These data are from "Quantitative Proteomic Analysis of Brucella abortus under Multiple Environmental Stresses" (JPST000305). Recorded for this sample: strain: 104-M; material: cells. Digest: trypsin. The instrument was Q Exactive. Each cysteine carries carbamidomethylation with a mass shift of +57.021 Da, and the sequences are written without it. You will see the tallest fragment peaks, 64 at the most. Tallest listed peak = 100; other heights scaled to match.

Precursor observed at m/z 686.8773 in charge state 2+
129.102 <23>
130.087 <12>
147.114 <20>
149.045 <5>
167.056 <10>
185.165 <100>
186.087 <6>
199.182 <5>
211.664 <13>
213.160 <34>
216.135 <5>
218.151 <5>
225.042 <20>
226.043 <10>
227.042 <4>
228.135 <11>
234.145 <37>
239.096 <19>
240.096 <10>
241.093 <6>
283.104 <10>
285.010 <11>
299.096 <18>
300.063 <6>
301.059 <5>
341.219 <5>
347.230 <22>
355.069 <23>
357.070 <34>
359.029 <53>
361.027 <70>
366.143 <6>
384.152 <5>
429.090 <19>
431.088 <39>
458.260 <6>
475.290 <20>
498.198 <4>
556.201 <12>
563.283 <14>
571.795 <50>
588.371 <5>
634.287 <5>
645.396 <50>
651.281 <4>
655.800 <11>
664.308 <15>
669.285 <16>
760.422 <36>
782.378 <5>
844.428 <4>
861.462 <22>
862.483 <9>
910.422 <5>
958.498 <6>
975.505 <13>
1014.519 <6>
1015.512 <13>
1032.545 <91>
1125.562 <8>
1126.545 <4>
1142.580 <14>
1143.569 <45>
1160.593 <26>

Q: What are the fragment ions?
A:
147.11	y1 +K
234.15	y2 +S
347.23	y3 +L
475.29	y4 +Q
588.37	y5 +L
645.40	y6 +G
760.42	y7 +D
861.46	y8 +T
975.51	y9 +N
1032.55	y10 +G
1160.59	y11 +Q
213.16	b2 +LV
341.22	b3 +Q
129.10	y1-H2O
130.09	y1-NH3
216.14	y2-H2O
458.26	y4-NH3
958.50	y9-NH3
1014.52	y10-H2O
1015.51	y10-NH3
1142.58	y11-H2O
1143.57	y11-NH3
571.80	y11-H2O^2
185.17	a2
186.09	int QG
228.14	int VQ

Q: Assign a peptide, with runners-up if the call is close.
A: LVQGNTDGLQLSK
Confidence in the match: high, 99%
Could also be: none in contention

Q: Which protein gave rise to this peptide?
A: Uncharacterized protein (BruAb1_0710, Q57E49), residues 134 to 146.

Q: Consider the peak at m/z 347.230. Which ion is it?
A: What appears at m/z 347.230 is y3, namely the last 3 residues (LSK), charge 1+.

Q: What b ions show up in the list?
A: b2 and b3.